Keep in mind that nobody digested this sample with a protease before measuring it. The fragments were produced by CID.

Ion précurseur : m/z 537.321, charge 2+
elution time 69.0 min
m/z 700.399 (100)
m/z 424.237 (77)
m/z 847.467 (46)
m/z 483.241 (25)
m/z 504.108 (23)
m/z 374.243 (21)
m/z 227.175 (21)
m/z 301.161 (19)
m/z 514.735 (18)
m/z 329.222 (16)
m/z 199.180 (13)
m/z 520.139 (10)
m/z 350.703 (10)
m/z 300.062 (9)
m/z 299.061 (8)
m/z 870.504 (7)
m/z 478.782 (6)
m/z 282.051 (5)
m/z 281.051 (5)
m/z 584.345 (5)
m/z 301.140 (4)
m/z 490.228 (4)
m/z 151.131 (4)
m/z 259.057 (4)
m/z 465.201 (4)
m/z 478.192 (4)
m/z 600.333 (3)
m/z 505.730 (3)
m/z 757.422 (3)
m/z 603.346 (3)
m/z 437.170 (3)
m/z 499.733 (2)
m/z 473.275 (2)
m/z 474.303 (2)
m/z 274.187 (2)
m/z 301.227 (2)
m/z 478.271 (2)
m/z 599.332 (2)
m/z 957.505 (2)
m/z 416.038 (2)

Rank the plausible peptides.
LLFPESIRV, 99%

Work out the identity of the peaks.
274.187 (y(2)); 474.303 (y(4)); 603.346 (y(5)); 700.399 (y(6)); 350.703 (y(6)(2+)); 847.467 (y(7)); 424.237 (y(7)(2+)); 227.175 (b(2)); 374.243 (b(3)); 600.333 (b(5)); 478.782 (b(8)(2+)); 199.180 (a(2))

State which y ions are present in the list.
y2, y4, y5, y6 and y7.